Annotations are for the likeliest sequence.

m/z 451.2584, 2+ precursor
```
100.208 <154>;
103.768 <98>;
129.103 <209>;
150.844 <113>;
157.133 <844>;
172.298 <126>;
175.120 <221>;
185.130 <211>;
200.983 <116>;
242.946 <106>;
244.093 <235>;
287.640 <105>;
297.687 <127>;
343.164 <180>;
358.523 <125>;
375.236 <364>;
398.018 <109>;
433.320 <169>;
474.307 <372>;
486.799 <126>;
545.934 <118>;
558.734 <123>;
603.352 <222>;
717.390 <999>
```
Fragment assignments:
175.120,y(1)
375.236,y(3)
474.307,y(4)
603.352,y(5)
717.390,y(6)
185.130,b(2)
157.133,a(2)
244.093,internal NE
343.164,internal NEV
Match: AINEVVTR (high)
Residues the ladder does not order: A1-I2, V6-T7

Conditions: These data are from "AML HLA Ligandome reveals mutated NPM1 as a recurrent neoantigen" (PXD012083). Derived from Homo sapiens. Experimental condition: material: peripheral blood mononuclear cells; clinical group: acute myeloid leukemia; extract: HLA-bound peptides (immunoprecipitation). No protease was used to prepare these peptides. Fragmentation by HCD.